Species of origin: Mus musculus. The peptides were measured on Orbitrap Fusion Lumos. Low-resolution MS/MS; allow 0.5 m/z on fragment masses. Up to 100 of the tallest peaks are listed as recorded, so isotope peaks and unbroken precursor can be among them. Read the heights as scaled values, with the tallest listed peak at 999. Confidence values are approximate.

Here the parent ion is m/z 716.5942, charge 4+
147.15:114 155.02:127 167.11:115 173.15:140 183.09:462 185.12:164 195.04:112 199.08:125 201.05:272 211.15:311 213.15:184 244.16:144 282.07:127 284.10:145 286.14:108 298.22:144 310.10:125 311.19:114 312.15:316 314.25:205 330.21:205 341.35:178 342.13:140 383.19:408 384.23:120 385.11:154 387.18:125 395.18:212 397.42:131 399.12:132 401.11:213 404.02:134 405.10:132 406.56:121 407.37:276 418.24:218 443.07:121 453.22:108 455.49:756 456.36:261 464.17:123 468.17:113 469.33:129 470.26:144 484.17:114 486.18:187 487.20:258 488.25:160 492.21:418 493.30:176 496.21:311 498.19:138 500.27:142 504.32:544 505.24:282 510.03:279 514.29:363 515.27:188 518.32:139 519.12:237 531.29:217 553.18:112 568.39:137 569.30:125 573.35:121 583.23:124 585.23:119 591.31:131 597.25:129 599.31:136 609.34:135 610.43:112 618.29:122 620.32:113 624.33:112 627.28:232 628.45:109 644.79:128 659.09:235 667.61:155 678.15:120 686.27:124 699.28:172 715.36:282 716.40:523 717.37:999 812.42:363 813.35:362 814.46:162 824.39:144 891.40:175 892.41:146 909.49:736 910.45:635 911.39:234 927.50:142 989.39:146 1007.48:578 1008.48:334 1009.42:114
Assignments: 147.15 = y1 +K | 418.24 = y4 +PSS | 585.23 = y5 +S(ph) | 813.35 = y7 +PM | 910.45 = y8 +P | 1007.48 = y9 +P | 504.32 = y9^2+ | 659.09 = y12^2+ +PIV | 201.05 = b2 +EA | 330.21 = b3 +E | 401.11 = b4 +A | 514.29 = b5 +L | 627.28 = b6 +L | 618.29 = y6-H3PO4 | 699.28 = y6-NH3 | 812.42 = y8-H3PO4 | 909.49 = y9-H3PO4 | 183.09 = b2-H2O | 312.15 = b3-H2O | 383.19 = b4-H2O | 609.34 = b6-H2O | 173.15 = a2 | 384.23 = b4-H2O 13C | 628.45 = b6 13C | 814.46 = y7 13C | 911.39 = y8 13C | 1008.48 = y9 13C
Assignment: EAEALLQSMGLTTDSPIVPPPMS(ph)PSSK
Chance of being right: 0.98
Could also be: -
PTMs: phosphorylation on S23 | Formula: C120H200N29O45PS2 | Explained intensity: 37% | Backbone bonds with an ion: 12 of 26 | Neutral mass: 2862.348 Da